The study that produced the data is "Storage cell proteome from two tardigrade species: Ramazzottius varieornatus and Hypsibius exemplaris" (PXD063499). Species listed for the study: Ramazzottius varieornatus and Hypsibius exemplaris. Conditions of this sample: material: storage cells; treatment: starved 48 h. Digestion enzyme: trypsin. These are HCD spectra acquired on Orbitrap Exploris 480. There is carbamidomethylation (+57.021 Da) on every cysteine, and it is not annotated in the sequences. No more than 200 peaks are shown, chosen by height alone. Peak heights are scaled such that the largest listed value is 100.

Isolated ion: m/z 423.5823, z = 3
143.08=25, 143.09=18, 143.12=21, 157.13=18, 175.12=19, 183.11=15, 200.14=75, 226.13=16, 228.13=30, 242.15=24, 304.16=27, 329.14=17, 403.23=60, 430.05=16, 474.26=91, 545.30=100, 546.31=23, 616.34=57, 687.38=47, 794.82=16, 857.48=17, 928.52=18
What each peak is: y1 +R (175.12); y2 +E (304.16); y3 +V (403.23); y4 +A (474.26); y5 +A (545.30); y6 +A (616.34); y7 +A (687.38); y9 +GL (857.48); y10 +A (928.52); b2 +NI (228.13); a2 (200.14); internal-AA (143.08); internal-LAG (242.15); y5 M+1 (546.31)
Hits:
  NILAGLAAAAVER	near certain
Share of listed intensity explained: 82%
Protein match: Uncharacterized protein (RvY_08067-1, A0A1D1V4G8)
Location: 125-137
Order taken from the database: N1-I2, G5-L6